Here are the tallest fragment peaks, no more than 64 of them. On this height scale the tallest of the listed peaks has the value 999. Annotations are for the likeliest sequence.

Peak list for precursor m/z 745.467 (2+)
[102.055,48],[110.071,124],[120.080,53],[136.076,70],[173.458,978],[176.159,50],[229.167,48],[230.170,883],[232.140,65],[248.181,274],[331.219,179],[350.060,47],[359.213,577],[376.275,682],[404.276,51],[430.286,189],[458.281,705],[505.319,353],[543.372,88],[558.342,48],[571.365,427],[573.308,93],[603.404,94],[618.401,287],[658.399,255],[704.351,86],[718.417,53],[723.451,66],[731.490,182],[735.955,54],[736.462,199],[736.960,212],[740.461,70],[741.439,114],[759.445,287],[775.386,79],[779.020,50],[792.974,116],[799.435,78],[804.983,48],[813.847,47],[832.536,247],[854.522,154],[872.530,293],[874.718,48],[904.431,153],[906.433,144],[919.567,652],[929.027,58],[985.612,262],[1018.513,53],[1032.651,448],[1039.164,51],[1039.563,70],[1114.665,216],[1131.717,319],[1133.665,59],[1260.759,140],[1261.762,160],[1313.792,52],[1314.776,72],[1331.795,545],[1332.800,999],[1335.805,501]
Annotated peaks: 376.28 is y(1) +K[TMT6plex], 505.32 is y(2) +E, 618.40 is y(3) +L, 731.49 is y(4) +L, 832.54 is y(5) +T, 919.57 is y(6) +S, 1032.65 is y(7) +I, 1131.72 is y(8) +V, 359.21 is b(1) +[TMT6plex]-E, 458.28 is b(2) +V, 571.37 is b(3) +I, 658.40 is b(4) +S, 759.45 is b(5) +T, 872.53 is b(6) +L, 985.61 is b(7) +L, 1114.67 is b(8) +E, 741.44 is b(5)-H2O, 854.52 is b(6)-H2O, 331.22 is a(1), 430.29 is a(2), 543.37 is a(3), 736.46 is precursor-H2O^2+, 736.96 is precursor-NH3^2+, 102.06 is immonium E, 230.17 is tag ion
Putative peptide: [TMT6plex]-EVISTLLEK[TMT6plex]
Reliability: 0.99
Elemental formula: C62[13C]8H122N12[15N]2O20; Protein match: Unconventional myosin-IXb (MYO9B, Q13459); Location: 915-923; Taxon: Homo sapiens; Precursor neutral mass: 1488.919 Da

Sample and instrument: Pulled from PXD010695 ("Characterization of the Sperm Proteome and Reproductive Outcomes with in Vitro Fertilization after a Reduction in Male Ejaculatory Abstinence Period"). The sample was obtained from Homo sapiens. Sample conditions: material: sperm from semen; clinical group: normal. Cleaved with trypsin. Data were collected with HCD fragmentation on Orbitrap Fusion.